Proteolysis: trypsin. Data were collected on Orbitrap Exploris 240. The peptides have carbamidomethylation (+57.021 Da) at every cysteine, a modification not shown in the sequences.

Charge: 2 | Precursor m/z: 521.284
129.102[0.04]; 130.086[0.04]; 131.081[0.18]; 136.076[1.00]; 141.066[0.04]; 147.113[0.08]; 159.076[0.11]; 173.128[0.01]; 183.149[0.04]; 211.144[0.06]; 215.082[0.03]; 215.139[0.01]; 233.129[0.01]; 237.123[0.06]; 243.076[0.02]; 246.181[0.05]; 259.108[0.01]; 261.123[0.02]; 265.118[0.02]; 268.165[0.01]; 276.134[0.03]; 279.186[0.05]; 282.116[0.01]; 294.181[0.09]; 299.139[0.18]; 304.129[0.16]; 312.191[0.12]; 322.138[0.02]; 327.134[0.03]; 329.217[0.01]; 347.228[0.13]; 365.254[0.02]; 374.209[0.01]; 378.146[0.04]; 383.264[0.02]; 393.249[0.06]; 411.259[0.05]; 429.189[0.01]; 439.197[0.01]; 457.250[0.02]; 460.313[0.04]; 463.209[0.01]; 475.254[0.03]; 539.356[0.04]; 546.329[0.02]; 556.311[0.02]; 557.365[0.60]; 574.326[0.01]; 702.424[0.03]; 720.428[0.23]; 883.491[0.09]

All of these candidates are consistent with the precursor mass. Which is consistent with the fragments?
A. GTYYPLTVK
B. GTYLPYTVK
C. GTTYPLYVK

GTYYPLTVK (A).

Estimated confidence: 99%
Identified fragments:
147.113: y1
246.181: y2
347.228: y3
460.313: y4
557.365: y5
279.186: y5^2
720.428: y6
883.491: y7
159.076: b2
322.138: b3
129.102: y1-H2O
130.086: y1-NH3
329.217: y3-H2O
539.356: y5-H2O
702.424: y6-H2O
141.066: b2-H2O
304.129: b3-H2O
131.081: a2
183.149: internal-PL-CO
211.144: internal-PL
215.139: internal-LT
233.129: internal-YP-CO
237.123: internal-TY-CO
261.123: internal-YP
265.118: internal-TY
294.181: internal-PLT-H2O
299.139: internal-YY-CO
312.191: internal-PLT
327.134: internal-YY
374.209: internal-YPL
411.259: internal-PLTV
475.254: internal-YPLT
136.076: Imm-Y